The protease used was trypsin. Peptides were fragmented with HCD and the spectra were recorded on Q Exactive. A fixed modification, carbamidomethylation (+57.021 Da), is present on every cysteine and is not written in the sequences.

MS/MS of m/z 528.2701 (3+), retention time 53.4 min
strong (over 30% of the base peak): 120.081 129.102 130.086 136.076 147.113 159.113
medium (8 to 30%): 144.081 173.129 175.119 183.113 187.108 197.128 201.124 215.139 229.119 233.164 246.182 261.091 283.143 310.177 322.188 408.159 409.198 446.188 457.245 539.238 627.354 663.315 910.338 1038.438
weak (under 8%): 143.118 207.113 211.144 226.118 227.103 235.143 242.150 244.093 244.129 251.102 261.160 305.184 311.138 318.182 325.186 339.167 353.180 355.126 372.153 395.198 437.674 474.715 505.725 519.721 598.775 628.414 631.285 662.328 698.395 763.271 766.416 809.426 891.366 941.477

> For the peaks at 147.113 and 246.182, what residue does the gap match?
The residue matching the gap of 99.069 is valine (V), residue mass 99.068.

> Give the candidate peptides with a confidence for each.
SVKDYSHMEFIVK
Probability correct: 99%

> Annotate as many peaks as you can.
120.08: immonium F | 129.10: y1-H2O | 130.09: y1-NH3 | 136.08: immonium Y | 147.11: y1 | 159.11: a2 | 187.11: b2 | 233.16: internal-FI-CO | 244.13: internal-KD | 246.18: y2 | 251.10: internal-YS | 261.09: internal-ME | 261.16: internal-FI | 408.16: internal-MEF | 409.20: b7^2+ | 474.72: b8^2+ | 539.24: b9^2+ | 766.42: y6

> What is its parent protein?
Outer membrane hemin-binding protein A (TDE_2056, Q73L10), residues 280 to 292.